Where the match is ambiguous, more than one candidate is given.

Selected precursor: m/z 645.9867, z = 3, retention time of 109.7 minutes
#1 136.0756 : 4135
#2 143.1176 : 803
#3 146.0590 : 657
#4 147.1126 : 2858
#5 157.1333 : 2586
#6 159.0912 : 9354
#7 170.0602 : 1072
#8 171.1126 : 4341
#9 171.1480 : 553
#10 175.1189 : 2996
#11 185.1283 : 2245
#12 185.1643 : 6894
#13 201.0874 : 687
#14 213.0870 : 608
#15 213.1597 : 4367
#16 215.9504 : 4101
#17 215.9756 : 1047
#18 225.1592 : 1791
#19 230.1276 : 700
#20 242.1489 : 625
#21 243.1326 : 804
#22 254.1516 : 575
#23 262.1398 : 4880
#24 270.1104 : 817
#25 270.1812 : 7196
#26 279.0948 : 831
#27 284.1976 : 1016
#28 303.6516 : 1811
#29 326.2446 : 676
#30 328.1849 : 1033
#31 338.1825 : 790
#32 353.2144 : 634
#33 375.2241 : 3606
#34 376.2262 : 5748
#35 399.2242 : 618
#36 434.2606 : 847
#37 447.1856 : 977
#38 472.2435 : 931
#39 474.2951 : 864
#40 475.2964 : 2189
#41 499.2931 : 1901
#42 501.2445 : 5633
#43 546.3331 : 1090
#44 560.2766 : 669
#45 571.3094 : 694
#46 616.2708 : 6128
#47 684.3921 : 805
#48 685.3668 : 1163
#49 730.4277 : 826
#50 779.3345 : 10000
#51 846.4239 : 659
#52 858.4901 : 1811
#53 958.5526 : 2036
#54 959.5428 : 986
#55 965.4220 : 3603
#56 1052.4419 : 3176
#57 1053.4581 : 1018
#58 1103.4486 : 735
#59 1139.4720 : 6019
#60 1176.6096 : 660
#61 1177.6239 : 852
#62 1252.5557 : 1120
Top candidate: VIIAESAISSWYDYYR [99%]
Elemental formula: C91H130N20O27; Mass error: -1.6 ppm; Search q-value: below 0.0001; From protein: Xaa-Pro dipeptidyl-peptidase (pepX, Q8DVS2); Order not shown by the fragments: V1-I2, A4-A7
Peak assignments: 136.0756: Imm-Y; 157.1333: int(IA-CO); 159.0912: Imm-W; 175.1189: y1; 185.1283: int(IA); 185.1643: a2; 201.0874: int(AE); 213.1597: b2; 279.0948: int(YD); 326.2446: b3; 338.1825: y2; 501.2445: y3; 616.2708: y4; 684.3921: b7; 779.3345: y5; 965.4220: y6; 1052.4419: y7; 1139.4720: y8; 1252.5557: y9

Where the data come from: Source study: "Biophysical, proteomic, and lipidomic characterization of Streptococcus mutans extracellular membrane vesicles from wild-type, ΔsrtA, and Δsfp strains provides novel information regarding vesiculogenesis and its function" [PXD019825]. Sample from Streptococcus mutans serotype C. Conditions of this sample: material: cytoplasmic membrane; medium: Terleckyj defined medium; genotype: srtA deletion. Proteins were subjected to digestion with trypsin. Instrument for these spectra: Q Exactive HF.